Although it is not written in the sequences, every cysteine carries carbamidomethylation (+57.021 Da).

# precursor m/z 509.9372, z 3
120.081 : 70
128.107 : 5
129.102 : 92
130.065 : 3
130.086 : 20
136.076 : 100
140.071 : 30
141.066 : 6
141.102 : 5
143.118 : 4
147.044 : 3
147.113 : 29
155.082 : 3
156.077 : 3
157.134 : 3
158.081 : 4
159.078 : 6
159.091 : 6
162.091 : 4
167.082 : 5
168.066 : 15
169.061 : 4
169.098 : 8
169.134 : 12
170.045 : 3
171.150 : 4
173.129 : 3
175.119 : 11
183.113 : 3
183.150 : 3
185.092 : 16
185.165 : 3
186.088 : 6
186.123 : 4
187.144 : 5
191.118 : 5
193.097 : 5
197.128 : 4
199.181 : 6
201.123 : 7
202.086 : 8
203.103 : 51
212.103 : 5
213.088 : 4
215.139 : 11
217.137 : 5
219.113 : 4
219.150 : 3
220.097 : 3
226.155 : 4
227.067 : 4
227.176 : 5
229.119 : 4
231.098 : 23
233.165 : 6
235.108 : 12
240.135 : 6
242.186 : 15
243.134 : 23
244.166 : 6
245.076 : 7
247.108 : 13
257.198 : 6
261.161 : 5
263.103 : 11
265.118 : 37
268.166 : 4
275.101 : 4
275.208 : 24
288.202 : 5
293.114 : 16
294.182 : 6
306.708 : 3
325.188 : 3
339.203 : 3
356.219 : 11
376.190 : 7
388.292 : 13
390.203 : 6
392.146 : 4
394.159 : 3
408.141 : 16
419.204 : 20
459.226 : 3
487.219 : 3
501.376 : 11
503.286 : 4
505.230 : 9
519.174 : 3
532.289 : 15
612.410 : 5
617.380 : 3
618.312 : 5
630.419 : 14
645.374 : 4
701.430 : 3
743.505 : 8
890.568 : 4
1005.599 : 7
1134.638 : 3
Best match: TEYEDFLELLKK, 0.99
Modifications: none
Calculated monoisotopic mass: 1526.7868 Da
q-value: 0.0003
Source protein: Pentapeptide repeat family protein (TDE_1228, Q73NC7)
Measured neutral mass: 1526.790 Da
Order taken from the database: T1-E2
What each peak is: y1 at 147.113, y2 at 275.208, y3 at 388.292, y4 at 501.376, y5 at 630.419, y6 at 743.505, y7 at 890.568, y8 at 1005.599, y9 at 1134.638, b2 at 231.098, b3 at 394.159, y1-H2O at 129.102, y1-NH3 at 130.086, y2-H2O at 257.198, y5-H2O at 612.410, y5-H2O^2 at 306.708, b2-H2O at 213.088, a2 at 203.103, int(LEL) at 356.219, int(FLE) at 390.203, int(EDF) at 392.146, int(YED) at 408.141, int(FLEL) at 503.286, int(EDFL) at 505.230, immonium F at 120.081, immonium Y at 136.076

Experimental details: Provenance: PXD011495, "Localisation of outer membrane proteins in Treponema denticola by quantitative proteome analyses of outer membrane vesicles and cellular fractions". The sample was sourced from Treponema denticola ATCC 35405. SDS-PAGE for 6 min, in-gel trypsin digestion, Orbitrap (Q Exactive) LC-MS/MS, label-free quantification with MaxQuant. Sample details: strain: ATCC 35405. Digestion: trypsin. The peptide ions were fragmented by HCD; the mass spectrometer was Q Exactive.